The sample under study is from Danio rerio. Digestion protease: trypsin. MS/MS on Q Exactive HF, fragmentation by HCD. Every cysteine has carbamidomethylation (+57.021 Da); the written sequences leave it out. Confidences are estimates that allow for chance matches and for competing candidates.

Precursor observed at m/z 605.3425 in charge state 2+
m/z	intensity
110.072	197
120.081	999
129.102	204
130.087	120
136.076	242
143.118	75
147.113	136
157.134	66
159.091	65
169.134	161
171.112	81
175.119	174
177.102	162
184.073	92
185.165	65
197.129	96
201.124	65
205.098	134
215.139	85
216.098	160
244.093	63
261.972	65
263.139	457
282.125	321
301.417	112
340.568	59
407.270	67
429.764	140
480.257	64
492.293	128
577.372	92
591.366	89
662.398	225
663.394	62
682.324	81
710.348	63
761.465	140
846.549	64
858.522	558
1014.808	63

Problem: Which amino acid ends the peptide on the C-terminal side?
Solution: Arginine, symbol R.

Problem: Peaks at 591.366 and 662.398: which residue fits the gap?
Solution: The gap comes to 71.032. The residue that fits is alanine (A), residue mass 71.037.

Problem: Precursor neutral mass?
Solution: First m/z − 1.00728, then × 2: 1208.670 Da.

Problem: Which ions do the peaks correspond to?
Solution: imm F (120.081), internal-VA-CO (143.118), internal-PV-CO (169.134), internal-VA (171.112), y1 (175.119), a2 (177.102), internal-PV (197.129), b2 (205.098), y8++ (429.764), y4 (492.293), y5 (591.366), y6 (662.398), y7 (761.465), y8 (858.522)

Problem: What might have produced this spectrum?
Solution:
* GFFPVAVGFIR	almost certain, 99%

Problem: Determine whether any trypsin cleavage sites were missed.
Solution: None present.

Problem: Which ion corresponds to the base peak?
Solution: The m/z 120.081 peak is imm F, meaning the immonium ion of phenylalanine.

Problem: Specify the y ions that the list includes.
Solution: y1, y4, y5, y6, y7 and y8.